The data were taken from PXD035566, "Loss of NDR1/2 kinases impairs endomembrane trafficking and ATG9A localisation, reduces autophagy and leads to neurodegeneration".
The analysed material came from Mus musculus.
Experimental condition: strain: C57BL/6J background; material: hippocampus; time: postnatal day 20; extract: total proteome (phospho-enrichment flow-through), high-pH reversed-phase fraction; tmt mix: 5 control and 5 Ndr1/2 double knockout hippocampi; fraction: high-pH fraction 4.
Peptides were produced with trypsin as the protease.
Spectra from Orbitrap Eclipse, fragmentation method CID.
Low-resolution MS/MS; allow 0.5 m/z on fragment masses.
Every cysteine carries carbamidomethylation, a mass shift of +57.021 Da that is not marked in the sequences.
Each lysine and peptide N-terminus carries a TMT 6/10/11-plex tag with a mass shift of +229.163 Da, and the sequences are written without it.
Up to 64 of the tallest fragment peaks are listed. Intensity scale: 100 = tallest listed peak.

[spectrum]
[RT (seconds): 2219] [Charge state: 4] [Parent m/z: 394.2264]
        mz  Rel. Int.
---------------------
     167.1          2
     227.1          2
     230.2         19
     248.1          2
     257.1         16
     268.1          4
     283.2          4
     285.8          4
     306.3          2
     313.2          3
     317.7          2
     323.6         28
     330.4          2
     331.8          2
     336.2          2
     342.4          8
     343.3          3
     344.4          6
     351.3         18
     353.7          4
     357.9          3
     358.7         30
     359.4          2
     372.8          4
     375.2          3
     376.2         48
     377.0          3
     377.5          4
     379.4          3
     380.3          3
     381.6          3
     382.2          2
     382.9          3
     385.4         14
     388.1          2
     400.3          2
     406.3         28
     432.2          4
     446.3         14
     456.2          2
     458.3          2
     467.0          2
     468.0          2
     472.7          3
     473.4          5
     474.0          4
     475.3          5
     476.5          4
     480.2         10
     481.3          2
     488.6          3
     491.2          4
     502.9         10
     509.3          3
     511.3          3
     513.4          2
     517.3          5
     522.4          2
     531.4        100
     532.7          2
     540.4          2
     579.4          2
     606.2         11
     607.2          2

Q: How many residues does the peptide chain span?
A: Its length is 9 residues.

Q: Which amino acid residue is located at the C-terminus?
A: The residue is lysine (K).

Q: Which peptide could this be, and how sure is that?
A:
  NFDREIGHK (confident)

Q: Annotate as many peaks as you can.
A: 257.1 = y2^2+, 323.6 = y6^3+, 376.2 = y1, 446.3 = b5^2+, 491.2 = b2, 502.9 = b6^2+, 531.4 = b7^2+, 606.2 = b3, 607.2 = b3 iso1